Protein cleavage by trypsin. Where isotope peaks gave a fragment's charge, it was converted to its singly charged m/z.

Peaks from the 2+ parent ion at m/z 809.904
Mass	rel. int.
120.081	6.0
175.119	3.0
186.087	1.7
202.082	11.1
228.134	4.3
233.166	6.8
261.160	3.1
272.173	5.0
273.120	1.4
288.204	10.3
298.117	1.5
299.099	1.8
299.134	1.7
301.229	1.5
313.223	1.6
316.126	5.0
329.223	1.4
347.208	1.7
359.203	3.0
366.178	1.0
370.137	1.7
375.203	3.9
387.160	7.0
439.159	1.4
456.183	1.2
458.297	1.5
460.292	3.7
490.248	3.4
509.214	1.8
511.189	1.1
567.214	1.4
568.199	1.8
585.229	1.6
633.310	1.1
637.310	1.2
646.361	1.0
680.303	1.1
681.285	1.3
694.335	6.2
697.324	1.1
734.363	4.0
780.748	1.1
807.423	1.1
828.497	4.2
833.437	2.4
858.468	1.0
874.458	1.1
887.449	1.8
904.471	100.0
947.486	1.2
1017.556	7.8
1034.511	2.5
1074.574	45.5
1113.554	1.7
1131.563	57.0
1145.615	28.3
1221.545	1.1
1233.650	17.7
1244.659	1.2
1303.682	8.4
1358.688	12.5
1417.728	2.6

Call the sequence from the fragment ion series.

Precursor neutral mass is 1617.793 Da (m/z 809.904, charge state 2+).

y series, C-terminal residue first, counted from water plus a proton (19.018):
y1 175.119: +156.101 = R
y2 272.173: +97.054 = P
y3 359.203: +87.030 = S
y4 490.248: +131.045 = M
y5 637.310: +147.062 = F
y6 694.335: +57.025 = G
y7 807.423: +113.088 = L/I
y8 904.471: +97.048 = P
y9 1017.556: +113.085 = L/I
y10 1074.574: +57.018 = G
y11 1145.615: +71.041 = A
y13 1303.682: +158.067 = a gap that fits A + S, or G + T (order open)
y14 1417.728: +114.046 = N
The last y ion falls 201.07 short of MH+, which corresponds to a gap that fits N + S (order open)

b ladder, starting at 1.007 for a proton, read from the N-terminus:
b2 202.082: +201.075 = a gap that fits N + S (order open)
b3 316.126: +114.044 = N
b4 387.160: +71.034 = A

Joining the ladders at b 387.160 and y 1145.615: 87.03 = S

Together the steps give [201.075 Da]NASAGLPLGFMSPR, with each open stretch written as its mass. L stands for leucine or isoleucine, which have the same mass.

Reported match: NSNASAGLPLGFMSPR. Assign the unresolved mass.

NS accounts for the 201.075 gap (calc. 201.075).
Its calculated mass is 1617.793 Da, and the precursor gives 1617.793.

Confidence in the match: 0.99
Annotated peaks:
- 175.119: y1
- 272.173: y2
- 359.203: y3
- 490.248: y4
- 637.310: y5
- 694.335: y6
- 807.423: y7
- 904.471: y8
- 1017.556: y9
- 1074.574: y10
- 1145.615: y11
- 1303.682: y13
- 1417.728: y14
- 202.082: b2
- 316.126: b3
- 387.160: b4
- 887.449: y8-NH3
- 298.117: b3-H2O
- 299.099: b3-NH3
- 370.137: b4-NH3
- 456.183: b5-H2O
- 585.229: b7-NH3
- 697.324: b8-H2O
- 186.087: int(NA)
- 273.120: int(SNA)
- 633.310: int(PLGFMS)
- 120.081: immonium F